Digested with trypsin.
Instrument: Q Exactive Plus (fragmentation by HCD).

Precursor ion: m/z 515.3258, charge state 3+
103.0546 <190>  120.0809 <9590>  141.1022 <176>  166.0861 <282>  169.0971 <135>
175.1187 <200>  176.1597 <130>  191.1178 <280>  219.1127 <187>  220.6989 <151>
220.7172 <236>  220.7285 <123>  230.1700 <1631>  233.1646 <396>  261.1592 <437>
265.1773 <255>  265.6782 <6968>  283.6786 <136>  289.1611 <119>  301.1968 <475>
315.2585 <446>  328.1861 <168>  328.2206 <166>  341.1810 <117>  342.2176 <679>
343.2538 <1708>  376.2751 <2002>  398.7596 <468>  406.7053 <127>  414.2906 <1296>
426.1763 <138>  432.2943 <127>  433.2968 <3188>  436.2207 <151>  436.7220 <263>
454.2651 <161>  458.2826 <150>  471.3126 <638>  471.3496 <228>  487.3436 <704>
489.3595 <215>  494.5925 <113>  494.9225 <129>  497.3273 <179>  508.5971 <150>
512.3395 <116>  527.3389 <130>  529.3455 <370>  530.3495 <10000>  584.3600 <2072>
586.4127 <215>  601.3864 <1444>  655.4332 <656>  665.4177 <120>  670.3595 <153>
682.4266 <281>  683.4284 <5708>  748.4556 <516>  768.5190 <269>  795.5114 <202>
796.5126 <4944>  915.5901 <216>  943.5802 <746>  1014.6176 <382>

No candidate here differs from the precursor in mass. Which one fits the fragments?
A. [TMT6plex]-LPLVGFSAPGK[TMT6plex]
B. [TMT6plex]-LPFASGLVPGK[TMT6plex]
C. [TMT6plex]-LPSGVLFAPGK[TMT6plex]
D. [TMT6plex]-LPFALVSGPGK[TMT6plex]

Answer: C, [TMT6plex]-LPSGVLFAPGK[TMT6plex]. Counting the matched b and y ions gives 9 for A, 6 for B, 14 for C and 6 for D.

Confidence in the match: 99%
Identified fragments:
y3: 530.3495
imm. F: 120.0809
y3(2+): 265.6782
b5: 683.4284
b6: 796.5126
y2: 433.2968
b4: 584.3600
y1: 376.2751
b1: 343.2538
tag ion: 230.1700
y4: 601.3864
b7: 943.5802
a5: 655.4332
y5: 748.4556
y4(2+): 301.1968
a1: 315.2585
int LF: 261.1592
int LF-CO: 233.1646
b8: 1014.6176
int FA-CO: 191.1178
a6: 768.5190
a7: 915.5901
int FA: 219.1127
int AP-CO: 141.1022
int PSGVL: 454.2651
int AP: 169.0971
b3: 527.3389
b5-H2O: 665.4177
int PSGV: 341.1810
y3-H2O: 512.3395